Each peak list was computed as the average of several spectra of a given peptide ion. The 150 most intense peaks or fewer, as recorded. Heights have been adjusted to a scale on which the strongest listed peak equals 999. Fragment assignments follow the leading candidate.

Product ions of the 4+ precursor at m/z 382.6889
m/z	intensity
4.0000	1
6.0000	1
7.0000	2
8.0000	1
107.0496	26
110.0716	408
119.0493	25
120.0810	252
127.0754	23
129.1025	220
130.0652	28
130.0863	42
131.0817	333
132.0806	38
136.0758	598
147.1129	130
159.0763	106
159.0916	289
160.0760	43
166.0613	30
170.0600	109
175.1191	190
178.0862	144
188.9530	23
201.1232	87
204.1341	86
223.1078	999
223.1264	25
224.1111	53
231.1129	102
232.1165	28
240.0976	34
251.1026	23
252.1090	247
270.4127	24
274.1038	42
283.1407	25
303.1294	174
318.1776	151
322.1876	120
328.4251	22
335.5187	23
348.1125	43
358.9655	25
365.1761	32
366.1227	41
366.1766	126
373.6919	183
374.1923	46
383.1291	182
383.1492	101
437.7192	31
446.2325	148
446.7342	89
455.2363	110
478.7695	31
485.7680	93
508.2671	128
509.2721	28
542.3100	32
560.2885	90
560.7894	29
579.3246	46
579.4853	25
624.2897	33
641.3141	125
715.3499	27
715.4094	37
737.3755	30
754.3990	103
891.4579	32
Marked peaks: 110.0716 = imm(H), 129.1025 = y1-H2O, 130.0863 = y1-NH3, 131.0817 = int(SA-CO), 136.0758 = imm(Y), 147.1129 = y1, 159.0763 = int(SA), 159.0916 = imm(W), 204.1341 = y2, 223.1078 = a2, 224.1111 = int(HN-CO), 251.1026 = b2, 252.1090 = int(HN), 274.1038 = int(SAD), 318.1776 = y3, 335.5187 = y8³⁺, 366.1766 = int(DIH), 437.7192 = y7-NH3²⁺, 446.2325 = y7²⁺, 446.7342 = y7²⁺ isotope, 455.2363 = y4, 560.2885 = y9²⁺, 560.7894 = y9²⁺ isotope, 624.2897 = y5-NH3, 641.3141 = y5, 737.3755 = y6-NH3, 754.3990 = y6, 891.4579 = y7
Rank 1: SYSADIHLWHNGK
Certainty: 99%
Modified residues: none | Elemental formula: C69H98N20O20 | Share of listed intensity explained: 64% | Residues the ladder does not order: S1-Y2, S3-A4

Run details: The sample was sourced from Escherichia coli. Dissociation method: HCD.